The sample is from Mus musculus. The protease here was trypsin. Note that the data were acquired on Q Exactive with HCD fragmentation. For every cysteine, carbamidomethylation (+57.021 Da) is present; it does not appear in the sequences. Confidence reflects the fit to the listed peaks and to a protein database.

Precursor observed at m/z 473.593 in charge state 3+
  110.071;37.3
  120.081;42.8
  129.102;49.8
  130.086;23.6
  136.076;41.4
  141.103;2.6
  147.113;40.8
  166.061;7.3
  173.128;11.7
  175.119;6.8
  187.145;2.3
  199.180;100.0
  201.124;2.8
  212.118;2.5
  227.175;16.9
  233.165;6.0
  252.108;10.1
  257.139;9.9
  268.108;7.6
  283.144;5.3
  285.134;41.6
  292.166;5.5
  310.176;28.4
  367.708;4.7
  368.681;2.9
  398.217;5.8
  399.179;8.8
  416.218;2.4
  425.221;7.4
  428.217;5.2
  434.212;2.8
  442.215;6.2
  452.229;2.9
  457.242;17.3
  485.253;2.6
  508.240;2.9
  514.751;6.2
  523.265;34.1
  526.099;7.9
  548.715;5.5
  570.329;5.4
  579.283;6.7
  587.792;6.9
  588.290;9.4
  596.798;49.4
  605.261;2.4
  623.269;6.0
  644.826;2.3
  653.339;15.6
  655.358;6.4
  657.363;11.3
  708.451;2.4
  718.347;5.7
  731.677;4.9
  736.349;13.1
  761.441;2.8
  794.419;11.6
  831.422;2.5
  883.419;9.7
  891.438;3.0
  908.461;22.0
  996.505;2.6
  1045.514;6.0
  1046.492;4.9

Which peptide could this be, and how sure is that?
LIFHNHSIFYK (very high)

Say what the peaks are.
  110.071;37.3 imm H
  120.081;42.8 imm F
  129.102;49.8 y1-H2O
  130.086;23.6 y1-NH3
  136.076;41.4 imm Y
  141.103;2.6 ?
  147.113;40.8 y1
  166.061;7.3 ?
  173.128;11.7 int. SI-CO
  175.119;6.8 ?
  187.145;2.3 ?
  199.180;100.0 a2
  201.124;2.8 int. SI
  212.118;2.5 ?
  227.175;16.9 b2
  233.165;6.0 ?
  252.108;10.1 int. HN
  257.139;9.9 int. FH-CO
  268.108;7.6 ?
  283.144;5.3 ?
  285.134;41.6 int. FH
  292.166;5.5 y2-H2O
  310.176;28.4 y2
  367.708;4.7 ?
  368.681;2.9 ?
  398.217;5.8 int. IFH
  399.179;8.8 int. FHN
  416.218;2.4 b7-H2O++
  425.221;7.4 b7++
  428.217;5.2 ?
  434.212;2.8 ?
  442.215;6.2 ?
  452.229;2.9 ?
  457.242;17.3 y3
  485.253;2.6 int. HSIF
  508.240;2.9 ?
  514.751;6.2 y8-NH3++
  523.265;34.1 y8++
  526.099;7.9 ?
  548.715;5.5 ?
  570.329;5.4 y4
  579.283;6.7 ?
  587.792;6.9 y9-H2O++
  588.290;9.4 y9-NH3++
  596.798;49.4 y9++
  605.261;2.4 ?
  623.269;6.0 ?
  644.826;2.3 y10-NH3++
  653.339;15.6 y10++
  655.358;6.4 ?
  657.363;11.3 y5
  708.451;2.4 ?
  718.347;5.7 ?
  731.677;4.9 ?
  736.349;13.1 ?
  761.441;2.8 ?
  794.419;11.6 y6
  831.422;2.5 b7-H2O
  883.419;9.7 ?
  891.438;3.0 y7-NH3
  908.461;22.0 y7
  996.505;2.6 ?
  1045.514;6.0 y8
  1046.492;4.9 ?

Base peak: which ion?
The ion a2 accounts for m/z 199.180: the first 2 residues (LI), charge 1+, minus CO.

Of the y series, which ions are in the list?
y1, y2, y3, y4, y5, y6, y7, y8, y9 and y10.

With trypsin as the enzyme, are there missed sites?
No missed sites.